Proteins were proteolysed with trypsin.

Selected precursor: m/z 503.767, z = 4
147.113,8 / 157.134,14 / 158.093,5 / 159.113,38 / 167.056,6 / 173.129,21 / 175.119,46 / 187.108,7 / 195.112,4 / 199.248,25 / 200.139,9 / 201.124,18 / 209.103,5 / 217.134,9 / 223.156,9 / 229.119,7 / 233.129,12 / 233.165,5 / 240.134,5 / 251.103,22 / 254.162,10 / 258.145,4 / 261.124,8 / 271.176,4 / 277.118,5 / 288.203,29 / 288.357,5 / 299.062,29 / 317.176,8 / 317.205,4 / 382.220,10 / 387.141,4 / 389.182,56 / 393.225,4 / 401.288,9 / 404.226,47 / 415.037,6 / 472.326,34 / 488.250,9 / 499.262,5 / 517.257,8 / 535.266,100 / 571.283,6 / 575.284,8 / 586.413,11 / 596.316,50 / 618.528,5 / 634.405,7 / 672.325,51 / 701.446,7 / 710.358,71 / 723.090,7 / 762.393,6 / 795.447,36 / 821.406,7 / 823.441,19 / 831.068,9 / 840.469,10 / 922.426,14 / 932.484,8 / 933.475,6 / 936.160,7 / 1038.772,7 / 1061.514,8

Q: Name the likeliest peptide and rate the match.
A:
1) PRQVDNIKEFLHMTQR: secure

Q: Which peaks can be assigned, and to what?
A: 158.093 (y_1-NH3), 175.119 (y_1), 240.134 (KE-H2O internal), 254.162 (b_2), 258.145 (KE internal), 277.118 (EF internal), 382.220 (b_3), 404.226 (y_3), 499.262 (parent-H2O⁴⁺), 517.257 (y_4-H2O), 535.266 (y_4), 596.316 (b_5), 672.325 (y_5), 710.358 (b_6), 795.447 (a_7), 823.441 (b_7), 932.484 (y_7), 1061.514 (y_8)

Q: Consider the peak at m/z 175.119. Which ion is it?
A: m/z: 175.119 | Ion: y_1 | Description: the last residue (R), charge 1+